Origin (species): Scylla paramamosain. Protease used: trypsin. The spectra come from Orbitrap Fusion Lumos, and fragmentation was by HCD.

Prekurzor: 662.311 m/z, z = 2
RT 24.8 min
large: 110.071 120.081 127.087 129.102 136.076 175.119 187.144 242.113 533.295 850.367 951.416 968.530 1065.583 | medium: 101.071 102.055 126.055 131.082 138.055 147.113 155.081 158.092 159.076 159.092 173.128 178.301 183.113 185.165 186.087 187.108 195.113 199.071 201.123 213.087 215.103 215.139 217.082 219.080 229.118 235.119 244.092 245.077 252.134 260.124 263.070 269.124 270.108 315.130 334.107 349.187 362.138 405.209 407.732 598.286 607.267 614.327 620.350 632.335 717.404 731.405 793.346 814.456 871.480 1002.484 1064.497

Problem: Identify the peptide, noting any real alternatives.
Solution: {"SATLTGWSDTER": "99%"}

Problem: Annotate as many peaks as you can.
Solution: 175.12 (y1), 951.42 (y8), 850.37 (y7), 242.11 (b3-H2O), 159.08 (b2), 405.21 (y3), 607.27 (y5), 260.12 (b3), 158.09 (y1-NH3), 131.08 (a2), 159.09 (immonium W), 793.35 (y6), 1064.50 (y9), 102.06 (immonium E)